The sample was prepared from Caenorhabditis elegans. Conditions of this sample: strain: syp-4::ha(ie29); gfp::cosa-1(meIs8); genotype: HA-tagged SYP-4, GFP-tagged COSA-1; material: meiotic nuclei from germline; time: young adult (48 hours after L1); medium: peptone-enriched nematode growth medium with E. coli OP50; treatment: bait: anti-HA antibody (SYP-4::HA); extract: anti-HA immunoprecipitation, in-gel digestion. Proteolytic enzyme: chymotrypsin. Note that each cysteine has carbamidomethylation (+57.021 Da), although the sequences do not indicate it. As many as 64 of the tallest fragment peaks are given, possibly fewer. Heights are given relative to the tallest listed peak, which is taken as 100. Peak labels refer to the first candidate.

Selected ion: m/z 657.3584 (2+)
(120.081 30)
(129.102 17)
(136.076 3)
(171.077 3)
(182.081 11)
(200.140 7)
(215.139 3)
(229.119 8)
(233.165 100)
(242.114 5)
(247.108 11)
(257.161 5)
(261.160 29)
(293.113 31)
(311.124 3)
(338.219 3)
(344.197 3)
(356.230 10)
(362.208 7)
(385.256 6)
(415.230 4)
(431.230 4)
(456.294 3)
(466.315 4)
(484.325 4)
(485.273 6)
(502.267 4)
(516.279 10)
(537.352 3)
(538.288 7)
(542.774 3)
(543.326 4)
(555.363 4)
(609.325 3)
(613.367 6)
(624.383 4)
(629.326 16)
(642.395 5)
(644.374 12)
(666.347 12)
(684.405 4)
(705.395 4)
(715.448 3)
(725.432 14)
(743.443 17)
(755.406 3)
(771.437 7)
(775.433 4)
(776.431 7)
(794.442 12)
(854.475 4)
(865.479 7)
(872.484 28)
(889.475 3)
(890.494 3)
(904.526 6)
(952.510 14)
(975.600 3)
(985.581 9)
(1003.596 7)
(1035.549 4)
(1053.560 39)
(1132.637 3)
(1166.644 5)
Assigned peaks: 182.08 y1 +Y; 311.12 y2 +E; 538.29 y4 +KV; 609.33 y5 +A; 666.35 y6 +G; 794.44 y7 +K; 865.48 y8 +A; 952.51 y9 +S; 1053.56 y10 +T; 1166.64 y11 +I; 261.16 b2 +FI; 362.21 b3 +T; 705.40 b7; 776.43 b8 +A; 904.53 b9 +K; 1003.60 b10 +V; 1132.64 b11 +E; 293.11 y2-H2O; 1035.55 y10-H2O; 344.20 b3-H2O; 431.23 b4-H2O; 502.27 b5-H2O; 985.58 b10-H2O; 233.17 a2; 975.60 a10; 200.14 internal AK; 215.14 internal IT; 229.12 internal VE; 257.16 internal AKG; 356.23 internal GAKV; 385.26 internal KGAK; 120.08 immonium F; 136.08 immonium Y
Match: FITSAKGAKVEY (high, 99%)
Calculated mass: 1312.7027 Da; Explained intensity: 65%; Species: Caenorhabditis elegans; Neutral mass: 1312.702 Da